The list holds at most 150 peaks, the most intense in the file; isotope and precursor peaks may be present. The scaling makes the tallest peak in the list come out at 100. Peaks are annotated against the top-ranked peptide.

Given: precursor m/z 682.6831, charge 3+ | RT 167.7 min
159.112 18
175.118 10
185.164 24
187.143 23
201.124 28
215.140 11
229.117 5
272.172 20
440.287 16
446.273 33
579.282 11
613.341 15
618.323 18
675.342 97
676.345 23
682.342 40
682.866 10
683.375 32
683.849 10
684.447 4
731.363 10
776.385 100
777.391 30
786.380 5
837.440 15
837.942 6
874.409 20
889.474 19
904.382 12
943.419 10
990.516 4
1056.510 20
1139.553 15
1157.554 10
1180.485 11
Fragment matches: 776.385 (y8), 675.342 (y7), 446.273 (y4), 777.391 (y8 isotope), 676.345 (y7 isotope), 187.143 (internal LT-CO), 1056.510 (b10), 889.474 (y9), 618.323 (y6), 1139.553 (b11-H2O), 579.282 (b11(2+)), 215.140 (internal LT), 175.118 (y1), 1157.554 (b11), 943.419 (b9), 990.516 (y10)
Leading candidate: GTDMRLPDGLTLTGGDGLTR
Conf.: 0.90
Modifications: none
Elemental formula: C84H144N26O31S
Calculated monoisotopic mass: 2045.0212 Da
Share of listed intensity explained: 59%
Backbone bonds with an ion: 8 of 19
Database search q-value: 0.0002
From protein: Calcineurin-like phosphoesterase domain-containing protein (PP_2013, Q88LC2)
Protein positions: 193-212
Measured neutral mass: 2045.027 Da

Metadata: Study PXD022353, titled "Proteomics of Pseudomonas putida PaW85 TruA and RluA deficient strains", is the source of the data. The biological material was derived from Pseudomonas putida KT2440. The sample: strain: PaW85 (KT2440 isogenic); material: whole cells; genotype: truA deletion; medium: M9 glucose + casamino acids; time: mid-log phase. The protease used was trypsin. Instrument | LTQ Orbitrap XL.